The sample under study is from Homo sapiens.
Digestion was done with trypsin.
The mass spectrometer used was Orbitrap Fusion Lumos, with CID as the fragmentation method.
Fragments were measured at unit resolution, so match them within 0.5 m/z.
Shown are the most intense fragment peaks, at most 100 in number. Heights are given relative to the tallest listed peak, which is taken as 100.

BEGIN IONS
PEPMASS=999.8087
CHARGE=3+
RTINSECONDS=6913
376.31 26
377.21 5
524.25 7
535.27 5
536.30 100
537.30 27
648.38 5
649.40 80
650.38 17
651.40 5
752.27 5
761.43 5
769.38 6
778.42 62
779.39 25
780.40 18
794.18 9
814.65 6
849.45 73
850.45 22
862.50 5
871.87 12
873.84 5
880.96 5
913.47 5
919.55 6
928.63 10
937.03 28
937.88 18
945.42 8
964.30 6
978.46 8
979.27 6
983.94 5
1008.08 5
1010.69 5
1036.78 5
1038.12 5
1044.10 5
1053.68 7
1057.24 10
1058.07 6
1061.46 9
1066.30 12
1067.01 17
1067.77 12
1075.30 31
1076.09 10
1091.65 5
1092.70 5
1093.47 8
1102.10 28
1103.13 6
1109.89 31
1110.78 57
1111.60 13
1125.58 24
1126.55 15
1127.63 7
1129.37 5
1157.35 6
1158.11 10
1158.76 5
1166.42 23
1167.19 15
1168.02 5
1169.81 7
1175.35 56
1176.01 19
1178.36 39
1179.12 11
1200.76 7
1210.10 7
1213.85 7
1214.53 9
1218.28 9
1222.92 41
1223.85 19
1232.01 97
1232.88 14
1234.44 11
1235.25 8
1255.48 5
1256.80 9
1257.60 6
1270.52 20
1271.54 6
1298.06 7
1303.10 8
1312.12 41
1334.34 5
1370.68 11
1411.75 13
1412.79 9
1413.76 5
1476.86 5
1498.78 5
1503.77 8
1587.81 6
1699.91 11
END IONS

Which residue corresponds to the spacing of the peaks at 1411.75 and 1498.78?
Here the gap is 87.03, a match for serine (S) with its residue mass of 87.03.

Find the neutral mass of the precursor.
The m/z less the proton mass (1.00728), all multiplied by 3, is 2996.404 Da.

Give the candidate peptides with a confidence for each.
TSAAQAIHPGC(+57.02)GFLSENMEFAELC(+57.02)K(+229.16)
Estimated confidence: confident

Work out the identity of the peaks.
y1 (376.31) | y1 isotope (377.21) | y2 (536.30) | y2 isotope (537.30) | y3 (649.40) | y3 isotope (650.38) | y4-NH3 (761.43) | y4 (778.42) | y4 isotope (779.39) | y5 (849.45) | b17-H2O^2+ (862.50) | b17^2+ (871.87) | b18^2+ (937.03) | y6-H2O (978.46) | y6-H2O isotope (979.27) | y16^2+ (1061.46) | b20^2+ (1075.30) | y17^2+ (1109.89) | b21^2+ (1110.78) | y7 (1125.58) | y7 isotope (1126.55) | b22^2+ (1175.35) | y18^2+ (1178.36) | b23^2+ (1232.01) | y19^2+ (1234.44) | y21^2+ (1334.34) | y9 (1370.68) | b14 (1411.75) | b14 isotope (1412.79) | b15 (1498.78) | y12 (1699.91)

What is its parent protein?
Methylcrotonoyl-CoA carboxylase subunit alpha, mitochondrial (MCCC1, Q96RQ3), residues 119 to 143.

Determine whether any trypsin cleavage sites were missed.
The peptide contains none.